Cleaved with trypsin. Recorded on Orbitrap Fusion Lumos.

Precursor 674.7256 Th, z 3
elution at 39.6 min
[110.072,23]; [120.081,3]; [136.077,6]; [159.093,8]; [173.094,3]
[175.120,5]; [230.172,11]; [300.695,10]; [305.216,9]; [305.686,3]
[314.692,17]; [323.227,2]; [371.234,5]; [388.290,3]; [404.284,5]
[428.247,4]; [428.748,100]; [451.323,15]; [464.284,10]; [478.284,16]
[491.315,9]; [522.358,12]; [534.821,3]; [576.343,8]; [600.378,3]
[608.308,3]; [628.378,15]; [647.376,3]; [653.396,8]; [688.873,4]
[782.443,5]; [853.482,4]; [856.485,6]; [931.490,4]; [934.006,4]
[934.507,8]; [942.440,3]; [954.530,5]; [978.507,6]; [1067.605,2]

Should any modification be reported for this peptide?
Yes, a TMTpro tag on the N-terminus and a TMTpro tag on K13.

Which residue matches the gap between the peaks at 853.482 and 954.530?
Observed difference: 101.048. Matching residue: threonine (T). Residue mass: 101.048.

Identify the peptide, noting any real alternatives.
(tmtpro)-VSHIDVITAEMAK(tmtpro) (confidence 99%)

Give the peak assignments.
m/z 110.072: Imm-H
m/z 173.094: int(TA)
m/z 305.216: cleaved tag
m/z 305.686: b3-H2O 2+
m/z 314.692: b3 2+
m/z 371.234: b4 2+
m/z 404.284: b1
m/z 428.748: b5 2+
m/z 451.323: y1
m/z 478.284: b6 2+
m/z 491.315: b2
m/z 522.358: y2
m/z 534.821: b7 2+
m/z 576.343: b8-H2O 2+
m/z 600.378: a3
m/z 628.378: b3
m/z 653.396: y3
m/z 782.443: y4
m/z 853.482: y5
m/z 856.485: b5
m/z 954.530: y6
m/z 1067.605: y7

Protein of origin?
Structural maintenance of chromosomes protein 3 (Smc3, Q9CW03), residues 1195 to 1207.